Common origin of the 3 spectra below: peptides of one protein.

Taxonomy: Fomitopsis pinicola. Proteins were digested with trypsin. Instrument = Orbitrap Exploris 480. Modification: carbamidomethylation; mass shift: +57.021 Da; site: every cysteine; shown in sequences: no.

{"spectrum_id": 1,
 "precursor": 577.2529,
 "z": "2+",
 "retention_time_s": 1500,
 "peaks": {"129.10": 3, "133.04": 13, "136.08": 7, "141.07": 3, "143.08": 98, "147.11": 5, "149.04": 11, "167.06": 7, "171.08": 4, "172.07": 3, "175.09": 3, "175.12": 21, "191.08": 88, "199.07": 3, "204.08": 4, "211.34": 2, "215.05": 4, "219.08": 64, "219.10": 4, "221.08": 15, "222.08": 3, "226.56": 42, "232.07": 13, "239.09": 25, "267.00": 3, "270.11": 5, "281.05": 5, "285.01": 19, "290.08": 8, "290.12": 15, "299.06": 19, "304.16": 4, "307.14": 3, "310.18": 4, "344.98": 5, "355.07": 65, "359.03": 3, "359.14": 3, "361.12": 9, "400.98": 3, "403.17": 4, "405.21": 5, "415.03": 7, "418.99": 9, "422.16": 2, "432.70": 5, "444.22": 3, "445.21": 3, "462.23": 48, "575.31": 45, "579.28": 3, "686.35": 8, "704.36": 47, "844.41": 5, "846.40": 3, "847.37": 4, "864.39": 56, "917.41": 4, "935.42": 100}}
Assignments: 175.12 -> y1, 304.16 -> y2, 405.21 -> y3, 462.23 -> y4, 575.31 -> y5, 704.36 -> y6, 864.39 -> y7, 432.70 -> y7²⁺, 935.42 -> y8, 219.08 -> b2, 290.12 -> b3, 444.22 -> y4-H2O, 445.21 -> y4-NH3, 686.35 -> y6-H2O, 847.37 -> y7-NH3, 917.41 -> y8-H2O, 191.08 -> a2, 204.08 -> internal-AC-CO, 232.07 -> internal-AC, 290.08 -> internal-CE, 361.12 -> internal-ACE, 133.04 -> imm(C(cam))
Suggested sequence: SMACELGTER
Reliability: 99%
Other possibilities: none

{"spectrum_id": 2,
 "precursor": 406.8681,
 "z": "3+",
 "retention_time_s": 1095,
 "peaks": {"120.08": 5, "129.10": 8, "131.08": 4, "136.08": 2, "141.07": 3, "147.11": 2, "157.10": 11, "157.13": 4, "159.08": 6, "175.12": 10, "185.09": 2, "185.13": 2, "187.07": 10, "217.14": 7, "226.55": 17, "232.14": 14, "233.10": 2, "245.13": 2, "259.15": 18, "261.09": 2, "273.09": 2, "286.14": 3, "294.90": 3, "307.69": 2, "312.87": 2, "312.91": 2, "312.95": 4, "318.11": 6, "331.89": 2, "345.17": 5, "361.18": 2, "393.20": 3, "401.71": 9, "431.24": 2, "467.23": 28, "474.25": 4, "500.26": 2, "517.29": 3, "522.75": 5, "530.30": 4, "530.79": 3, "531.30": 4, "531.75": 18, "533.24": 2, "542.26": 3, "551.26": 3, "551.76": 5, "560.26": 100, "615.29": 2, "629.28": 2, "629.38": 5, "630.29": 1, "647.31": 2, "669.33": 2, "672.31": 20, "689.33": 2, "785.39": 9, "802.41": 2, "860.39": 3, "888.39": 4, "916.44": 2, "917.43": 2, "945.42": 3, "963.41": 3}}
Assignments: 175.12 -> y1, 232.14 -> y2, 361.18 -> y3, 517.29 -> y4, 259.15 -> y4²⁺, 689.33 -> y6, 345.17 -> y6²⁺, 802.41 -> y7, 401.71 -> y7²⁺, 467.23 -> y8²⁺, 531.75 -> y9²⁺, 560.26 -> y10²⁺, 157.10 -> b2, 286.14 -> b3, 522.75 -> b10²⁺, 500.26 -> y4-NH3, 615.29 -> y5-NH3, 672.31 -> y6-NH3, 785.39 -> y7-NH3, 393.20 -> y7-NH3²⁺, 916.44 -> y8-NH3, 551.26 -> y10-H2O²⁺, 129.10 -> a2, 159.08 -> internal-GE-CO, 187.07 -> internal-GE, 217.14 -> internal-MI-CO, 233.10 -> internal-EM-CO, 245.13 -> internal-MI, 261.09 -> internal-EM, 318.11 -> internal-GEM
Suggested sequence: VGEMIGDREGR
Reliability: 99%
Other possibilities: none

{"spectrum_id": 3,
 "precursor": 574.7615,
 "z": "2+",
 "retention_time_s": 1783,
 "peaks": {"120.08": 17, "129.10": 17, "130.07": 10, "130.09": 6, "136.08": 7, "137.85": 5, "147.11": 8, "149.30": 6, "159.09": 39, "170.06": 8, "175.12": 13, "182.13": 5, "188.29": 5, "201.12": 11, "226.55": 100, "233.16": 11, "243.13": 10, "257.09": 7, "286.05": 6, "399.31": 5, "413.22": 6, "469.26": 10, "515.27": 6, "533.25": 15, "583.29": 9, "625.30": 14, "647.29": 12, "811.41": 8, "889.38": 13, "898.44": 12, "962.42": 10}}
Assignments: 175.12 -> y1, 533.25 -> y4, 647.29 -> y5, 962.42 -> y8, 583.29 -> y5-CH4SO, 811.41 -> y7-CH4SO, 898.44 -> y8-CH4SO, 159.09 -> imm(W)
Suggested sequence: WSDLNPM[+15.9949]NR
Reliability: 99%
Other possibilities: none

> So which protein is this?
NAD-binding protein (FOMPIDRAFT_1026770, S8EP34, Fomitopsis schrenkii).

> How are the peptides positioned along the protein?
VGEMIGDREGR (118-128), SMACELGTER (217-226), WSDLNPMNR (256-264).

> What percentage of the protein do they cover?
Coverage = 30/300 residues = 10%.